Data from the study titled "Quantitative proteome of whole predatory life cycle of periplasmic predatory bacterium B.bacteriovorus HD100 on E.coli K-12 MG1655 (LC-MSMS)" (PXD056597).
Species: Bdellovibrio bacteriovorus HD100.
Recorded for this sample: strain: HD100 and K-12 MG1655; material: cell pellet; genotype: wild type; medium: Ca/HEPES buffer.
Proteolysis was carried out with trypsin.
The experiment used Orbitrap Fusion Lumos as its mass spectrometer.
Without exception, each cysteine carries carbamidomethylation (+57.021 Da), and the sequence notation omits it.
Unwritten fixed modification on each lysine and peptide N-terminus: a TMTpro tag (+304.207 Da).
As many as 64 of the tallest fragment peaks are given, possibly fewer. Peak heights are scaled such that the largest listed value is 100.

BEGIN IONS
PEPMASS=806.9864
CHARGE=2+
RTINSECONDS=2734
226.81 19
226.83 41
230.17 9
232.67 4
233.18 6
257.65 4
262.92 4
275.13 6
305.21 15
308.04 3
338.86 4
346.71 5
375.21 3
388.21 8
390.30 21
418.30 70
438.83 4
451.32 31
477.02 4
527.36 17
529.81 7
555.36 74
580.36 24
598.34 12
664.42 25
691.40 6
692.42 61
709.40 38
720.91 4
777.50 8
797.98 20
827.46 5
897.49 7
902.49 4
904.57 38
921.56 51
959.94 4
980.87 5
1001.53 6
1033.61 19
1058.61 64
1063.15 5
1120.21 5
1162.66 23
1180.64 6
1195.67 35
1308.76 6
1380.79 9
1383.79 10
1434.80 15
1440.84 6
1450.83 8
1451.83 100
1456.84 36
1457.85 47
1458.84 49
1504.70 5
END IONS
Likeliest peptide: LHHLVEEK (high)
Error: -0.7 ppm; Bonds covered: 6 of 7; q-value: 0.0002; Taxon: Bdellovibrio bacteriovorus; Neutral mass: 1611.958 Da
Ions assigned:
555.36,b2+
418.30,b1+
1058.61,y6+
692.42,b3+
921.56,y5+
709.40,y3+
904.57,b5+
1195.67,y7+
451.32,y1+
664.42,a3+
580.36,y2+
1162.66,b7+
390.30,a1+
797.98,p-H2O++
1033.61,b6+
527.36,a2+
305.21,cleaved tag
598.34,y7++
388.21,internal HHL
529.81,y6++
275.13,internal HH